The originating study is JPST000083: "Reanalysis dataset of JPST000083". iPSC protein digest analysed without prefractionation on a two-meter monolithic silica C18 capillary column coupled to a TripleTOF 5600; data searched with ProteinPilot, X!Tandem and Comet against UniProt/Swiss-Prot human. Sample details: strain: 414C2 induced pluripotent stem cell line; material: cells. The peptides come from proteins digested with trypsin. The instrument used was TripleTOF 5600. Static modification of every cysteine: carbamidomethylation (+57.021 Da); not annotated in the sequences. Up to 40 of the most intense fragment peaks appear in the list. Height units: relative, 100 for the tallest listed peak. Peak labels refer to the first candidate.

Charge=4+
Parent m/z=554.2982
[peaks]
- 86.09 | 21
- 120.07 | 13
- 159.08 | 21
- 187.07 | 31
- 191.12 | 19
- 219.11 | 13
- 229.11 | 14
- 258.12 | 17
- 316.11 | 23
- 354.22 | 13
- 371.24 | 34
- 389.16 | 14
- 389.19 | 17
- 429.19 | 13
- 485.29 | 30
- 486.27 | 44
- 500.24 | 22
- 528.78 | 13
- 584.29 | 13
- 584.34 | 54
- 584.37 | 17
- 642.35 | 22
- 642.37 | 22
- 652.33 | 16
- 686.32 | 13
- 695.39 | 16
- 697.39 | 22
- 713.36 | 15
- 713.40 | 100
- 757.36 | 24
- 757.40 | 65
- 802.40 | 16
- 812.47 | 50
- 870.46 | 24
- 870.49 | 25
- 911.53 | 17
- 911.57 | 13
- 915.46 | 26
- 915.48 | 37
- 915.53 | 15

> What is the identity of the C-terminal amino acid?
R (arginine).

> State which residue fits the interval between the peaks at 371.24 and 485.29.
The spacing of 114.05 matches asparagine (N), whose residue mass is 114.04.

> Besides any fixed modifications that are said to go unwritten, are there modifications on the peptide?
Modifications to report: none.

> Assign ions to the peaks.
371.24 (y3), 485.29 (y4), 584.34 (y5), 713.40 (y6), 812.47 (y7), 911.53 (y8), 219.11 (b2), 802.40 (b7), 915.48 (b8), 652.33 (b11++), 354.22 (y3-NH3), 695.39 (y6-H2O), 191.12 (a2), 389.19 (internal-PYQ)

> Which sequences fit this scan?
AFLDFHALPYQVVEVNPVR, 0.99

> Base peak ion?
The peak at m/z 713.40 belongs to y6, i.e. the last 6 residues (EVNPVR), charge 1+.